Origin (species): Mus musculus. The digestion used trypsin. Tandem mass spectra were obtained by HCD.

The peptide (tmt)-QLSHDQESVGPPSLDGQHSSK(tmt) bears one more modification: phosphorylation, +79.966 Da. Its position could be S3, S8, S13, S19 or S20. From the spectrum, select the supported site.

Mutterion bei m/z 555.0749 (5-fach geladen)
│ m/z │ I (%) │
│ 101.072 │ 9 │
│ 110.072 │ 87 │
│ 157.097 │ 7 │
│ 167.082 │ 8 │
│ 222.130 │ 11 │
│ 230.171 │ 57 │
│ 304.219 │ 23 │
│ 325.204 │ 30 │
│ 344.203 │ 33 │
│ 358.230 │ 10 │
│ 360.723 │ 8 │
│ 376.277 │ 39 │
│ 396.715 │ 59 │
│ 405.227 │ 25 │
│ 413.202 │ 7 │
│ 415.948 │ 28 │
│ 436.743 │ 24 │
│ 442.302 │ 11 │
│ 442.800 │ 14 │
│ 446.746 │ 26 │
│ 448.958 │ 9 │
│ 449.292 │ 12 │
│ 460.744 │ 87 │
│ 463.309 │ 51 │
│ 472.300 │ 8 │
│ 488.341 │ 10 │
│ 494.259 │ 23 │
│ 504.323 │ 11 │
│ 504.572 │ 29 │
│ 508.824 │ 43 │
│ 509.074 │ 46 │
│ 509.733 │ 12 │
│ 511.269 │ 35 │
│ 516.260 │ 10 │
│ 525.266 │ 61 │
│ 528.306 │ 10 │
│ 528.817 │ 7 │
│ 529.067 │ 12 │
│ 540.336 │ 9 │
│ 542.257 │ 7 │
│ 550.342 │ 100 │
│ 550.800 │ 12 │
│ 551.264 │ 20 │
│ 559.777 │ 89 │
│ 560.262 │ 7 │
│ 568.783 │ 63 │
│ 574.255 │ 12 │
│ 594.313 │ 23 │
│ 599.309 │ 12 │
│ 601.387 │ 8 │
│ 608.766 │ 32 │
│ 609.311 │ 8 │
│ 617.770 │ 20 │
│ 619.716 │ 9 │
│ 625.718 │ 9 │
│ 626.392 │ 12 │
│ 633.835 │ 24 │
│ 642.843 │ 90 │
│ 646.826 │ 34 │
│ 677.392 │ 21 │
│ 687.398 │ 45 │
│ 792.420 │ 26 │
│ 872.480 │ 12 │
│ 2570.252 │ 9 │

The modification is assigned to S3: (tmt)-QLS(ph)HDQESVGPPSLDGQHSSK(tmt). Ion evidence (b6++ at 509.733 and b7++ at 574.255) fits S3, not S8. S3 accounts for y9++ at 594.313, b8++ at 617.770 and y10++ at 642.843, which S13 cannot do. S3 accounts for y3+ at 550.342, y10++ at 642.843 and y4+ at 687.398, which S19 cannot do.

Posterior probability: 0.99
Fragment matches:
m/z 101.072: imm Q
m/z 110.072: imm H
m/z 157.097: internal VG
m/z 230.171: tag ion
m/z 344.203: y4++
m/z 358.230: b1+
m/z 376.277: y1+
m/z 396.715: b5-H3PO4++
m/z 413.202: internal PSLD
m/z 436.743: y6++
m/z 460.744: b6-H3PO4++
m/z 463.309: y2+
m/z 494.259: y7++
m/z 509.733: b6++
m/z 525.266: b7-H3PO4++
m/z 540.336: b3-H3PO4+
m/z 550.342: y3+
m/z 550.800: y8++
m/z 568.783: b8-H3PO4++
m/z 574.255: b7++
m/z 594.313: y9++
m/z 608.766: b8-H2O++
m/z 617.770: b8++
m/z 633.835: y10-H2O++
m/z 642.843: y10++
m/z 646.826: b10-H3PO4++
m/z 677.392: b4-H3PO4+
m/z 687.398: y4+
m/z 792.420: b5-H3PO4+
m/z 872.480: y6+